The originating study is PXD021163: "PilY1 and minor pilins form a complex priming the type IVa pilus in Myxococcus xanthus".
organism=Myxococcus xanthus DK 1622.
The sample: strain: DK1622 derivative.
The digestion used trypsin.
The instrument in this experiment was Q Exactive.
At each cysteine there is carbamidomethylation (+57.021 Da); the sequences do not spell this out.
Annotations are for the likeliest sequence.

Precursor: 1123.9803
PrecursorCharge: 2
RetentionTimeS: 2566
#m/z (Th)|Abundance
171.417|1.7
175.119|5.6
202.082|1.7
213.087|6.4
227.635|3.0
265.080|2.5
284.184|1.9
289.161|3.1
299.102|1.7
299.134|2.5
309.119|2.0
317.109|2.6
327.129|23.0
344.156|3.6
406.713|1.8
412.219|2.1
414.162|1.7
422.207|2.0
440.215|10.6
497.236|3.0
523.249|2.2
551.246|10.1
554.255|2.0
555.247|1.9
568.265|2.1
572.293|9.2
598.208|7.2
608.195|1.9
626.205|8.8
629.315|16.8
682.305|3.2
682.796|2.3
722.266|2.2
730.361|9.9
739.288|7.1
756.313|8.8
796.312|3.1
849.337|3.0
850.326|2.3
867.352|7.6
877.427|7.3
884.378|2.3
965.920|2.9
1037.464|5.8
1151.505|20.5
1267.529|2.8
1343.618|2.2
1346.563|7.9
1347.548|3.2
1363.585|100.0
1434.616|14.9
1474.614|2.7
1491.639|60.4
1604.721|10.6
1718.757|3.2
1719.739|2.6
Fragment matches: 175.119 is y1, 289.161 is y2, 572.293 is y4, 629.315 is y5, 730.361 is y6, 877.427 is y7, 1037.464 is y8, 1151.505 is y9, 1363.585 is y11, 1434.616 is y12, 1491.639 is y13, 1604.721 is y14, 1718.757 is y15, 965.920 is y17²⁺, 317.109 is b3, 414.162 is b4, 756.313 is b7, 884.378 is b9, 1346.563 is y11-NH3, 1474.614 is y13-NH3, 299.102 is b3-H2O, 626.205 is b6-NH3, 739.288 is b7-NH3, 796.312 is b8-NH3, 867.352 is b9-NH3, 202.082 is int SN, 213.087 is int PD, 299.134 is int SNP, 327.129 is int NPD, 440.215 is int PDNL, 497.236 is int PDNLG
Possible peptides:
  DSNPDNLGAPDNCFTGPWNR: 99%
Mods: only the fixed ones | Formula: C94H135N29O34S | Precursor error: +0.6 ppm | Intensity explained: 84% | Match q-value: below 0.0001